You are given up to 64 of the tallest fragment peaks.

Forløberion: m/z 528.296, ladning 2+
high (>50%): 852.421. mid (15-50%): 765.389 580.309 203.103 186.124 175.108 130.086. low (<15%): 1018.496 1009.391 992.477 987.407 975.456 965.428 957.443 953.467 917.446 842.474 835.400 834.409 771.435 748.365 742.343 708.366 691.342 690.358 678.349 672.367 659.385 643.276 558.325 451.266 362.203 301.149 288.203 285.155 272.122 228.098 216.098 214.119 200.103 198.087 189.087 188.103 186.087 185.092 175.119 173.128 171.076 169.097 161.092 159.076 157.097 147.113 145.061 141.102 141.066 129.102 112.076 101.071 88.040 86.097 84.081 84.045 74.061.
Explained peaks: imm(T) = 74.061 | imm(K-NH3) = 84.081 | y1-H2O+ = 129.102 | y1-NH3+ = 130.086 | y1+ = 147.113 | a2+ = 186.124 | b2+ = 214.119 | b3+ = 285.155 | y3+ = 362.203 | y5+ = 558.325 | y6+ = 672.367 | y7+ = 771.435 | y8+ = 842.474
Candidate peptides:
1) NVAVNPVTNK (prob. 99%)
Mods: none
Calculated monoisotopic mass: 1054.5771 Da
Share of listed intensity explained: 20%
Bonds covered: 6 of 9
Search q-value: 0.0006
Protein's organism: Nitrososphaera viennensis
Termini: one end was not made by the enzyme
Residues the ladder does not order: N1-V2, P6-V7, T8-N9

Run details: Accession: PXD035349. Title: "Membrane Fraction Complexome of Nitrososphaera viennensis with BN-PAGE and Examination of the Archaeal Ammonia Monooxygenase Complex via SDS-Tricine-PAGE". Biological source: Nitrososphaera viennensis EN76. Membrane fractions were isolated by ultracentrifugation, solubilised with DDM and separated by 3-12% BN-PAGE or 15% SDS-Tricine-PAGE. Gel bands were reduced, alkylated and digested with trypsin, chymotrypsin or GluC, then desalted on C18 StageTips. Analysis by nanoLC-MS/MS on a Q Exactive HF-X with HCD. Sample details: strain: EN76; material: membrane fraction; medium: freshwater medium with ammonium chloride and pyruvate; setting: continuous bioreactor culture; extract: n-dodecyl-beta-D-maltoside solubilised membrane proteins, gel bands. The proteins underwent trypsin digestion. Multiply charged fragments may be listed at their singly charged m/z, since the data were charge-deconvoluted.